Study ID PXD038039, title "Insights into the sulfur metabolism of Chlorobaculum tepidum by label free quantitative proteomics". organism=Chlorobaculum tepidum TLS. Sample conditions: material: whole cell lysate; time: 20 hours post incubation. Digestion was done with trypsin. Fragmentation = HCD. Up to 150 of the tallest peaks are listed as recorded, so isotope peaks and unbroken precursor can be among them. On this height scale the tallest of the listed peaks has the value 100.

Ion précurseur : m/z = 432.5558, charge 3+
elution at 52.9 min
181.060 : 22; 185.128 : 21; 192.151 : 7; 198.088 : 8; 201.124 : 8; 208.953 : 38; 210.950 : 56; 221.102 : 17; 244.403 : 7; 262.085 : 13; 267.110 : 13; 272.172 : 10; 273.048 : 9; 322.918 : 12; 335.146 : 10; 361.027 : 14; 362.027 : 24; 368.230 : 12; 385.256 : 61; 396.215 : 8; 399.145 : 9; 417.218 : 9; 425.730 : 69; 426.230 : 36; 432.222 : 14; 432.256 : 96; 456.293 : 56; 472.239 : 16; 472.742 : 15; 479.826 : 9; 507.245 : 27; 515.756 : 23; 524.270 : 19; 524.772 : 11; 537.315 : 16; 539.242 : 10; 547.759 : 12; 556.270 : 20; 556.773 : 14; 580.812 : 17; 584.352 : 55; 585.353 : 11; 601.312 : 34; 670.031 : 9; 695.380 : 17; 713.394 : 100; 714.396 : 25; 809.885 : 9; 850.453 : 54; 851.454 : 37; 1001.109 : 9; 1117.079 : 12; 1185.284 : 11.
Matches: {"ALNM[Oxidation]HEQAPLR": "99%"}
Formula: C54H90N18O17S
Calculated mass: 1294.6452 Da
Mass error: +0.3 ppm
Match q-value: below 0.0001
Order not shown by the fragments: A1-L2, N3-M4, P9-R11
Fragment ions: 385.256 [y3]; 456.293 [y4]; 584.352 [y5]; 713.394 [y6]; 850.453 [y7]; 425.730 [y7++]; 556.270 [y9++]; 185.128 [b2]; 368.230 [y3-NH3]; 695.380 [y6-H2O]; 417.218 [y7-NH3++]; 524.270 [y9-CH4SO++]; 547.759 [y9-NH3++]; 262.085 [int(NM[Oxidation])]; 267.110 [int(HE)]; 399.145 [int(NM[Oxidation]H)]; 426.230 [y7++ M+1]; 524.772 [y9-CH4SO++ M+1]; 556.773 [y9++ M+1]; 585.353 [y5 M+1]; 714.396 [y6 M+1]; 851.454 [y7 M+1]